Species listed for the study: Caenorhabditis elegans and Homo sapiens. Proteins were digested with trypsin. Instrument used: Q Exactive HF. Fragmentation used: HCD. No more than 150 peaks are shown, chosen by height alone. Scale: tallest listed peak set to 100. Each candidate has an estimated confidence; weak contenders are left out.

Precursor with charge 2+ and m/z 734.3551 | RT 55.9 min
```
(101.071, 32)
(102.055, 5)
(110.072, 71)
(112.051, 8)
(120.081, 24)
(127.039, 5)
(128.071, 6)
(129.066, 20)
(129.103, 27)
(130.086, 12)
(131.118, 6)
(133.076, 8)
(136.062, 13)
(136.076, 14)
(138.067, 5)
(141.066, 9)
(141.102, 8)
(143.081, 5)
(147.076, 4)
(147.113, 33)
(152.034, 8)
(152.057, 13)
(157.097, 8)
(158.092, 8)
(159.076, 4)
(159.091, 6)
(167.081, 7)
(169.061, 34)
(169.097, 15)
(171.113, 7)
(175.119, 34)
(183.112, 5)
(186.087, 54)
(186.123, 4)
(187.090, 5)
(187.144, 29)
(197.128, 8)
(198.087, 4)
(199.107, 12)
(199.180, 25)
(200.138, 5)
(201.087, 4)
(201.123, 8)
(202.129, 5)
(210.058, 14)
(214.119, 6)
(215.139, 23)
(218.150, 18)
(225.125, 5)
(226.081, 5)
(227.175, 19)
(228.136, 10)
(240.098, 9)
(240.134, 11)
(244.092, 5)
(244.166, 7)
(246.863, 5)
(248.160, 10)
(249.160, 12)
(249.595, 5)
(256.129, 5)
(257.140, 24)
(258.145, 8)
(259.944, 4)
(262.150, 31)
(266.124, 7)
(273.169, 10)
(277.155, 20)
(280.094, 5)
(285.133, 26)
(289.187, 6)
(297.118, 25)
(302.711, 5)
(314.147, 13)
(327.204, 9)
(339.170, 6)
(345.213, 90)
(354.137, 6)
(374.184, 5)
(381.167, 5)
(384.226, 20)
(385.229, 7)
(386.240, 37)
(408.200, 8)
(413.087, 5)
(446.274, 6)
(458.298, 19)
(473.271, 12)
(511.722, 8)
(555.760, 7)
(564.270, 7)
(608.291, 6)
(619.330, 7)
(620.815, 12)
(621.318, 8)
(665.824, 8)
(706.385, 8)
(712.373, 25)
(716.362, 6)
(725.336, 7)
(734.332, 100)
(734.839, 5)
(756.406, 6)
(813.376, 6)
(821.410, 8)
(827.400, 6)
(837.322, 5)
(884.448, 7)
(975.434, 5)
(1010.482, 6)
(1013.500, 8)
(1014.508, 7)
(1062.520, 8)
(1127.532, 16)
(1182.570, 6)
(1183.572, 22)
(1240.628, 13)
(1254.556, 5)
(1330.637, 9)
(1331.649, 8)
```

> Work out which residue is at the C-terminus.
R = arginine.

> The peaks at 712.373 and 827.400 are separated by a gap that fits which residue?
The peaks are 115.027 apart, matching aspartate (D) with residue mass 115.027.

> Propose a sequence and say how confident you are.
1. HFNELDHELSAR (prob. 0.98)

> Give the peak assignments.
175.12 y1, 446.27 y4, 712.37 y6, 827.40 y7, 1183.57 y10, 1330.64 y11, 665.82 y11^2, 285.13 b2, 511.72 b8^2, 158.09 y1-NH3, 381.17 b3-H2O, 257.14 a2, 725.34 precursor-H2O^2, 102.06 imm E, 110.07 imm H, 120.08 imm F, 258.15 a2 isotope, 1331.65 y11 isotope

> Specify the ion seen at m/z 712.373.
The m/z 712.373 peak is y6, meaning the last 6 residues (HELSAR), charge 1+.

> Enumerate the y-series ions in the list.
y1, y4, y6, y7, y10 and y11.

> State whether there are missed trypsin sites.
It has none.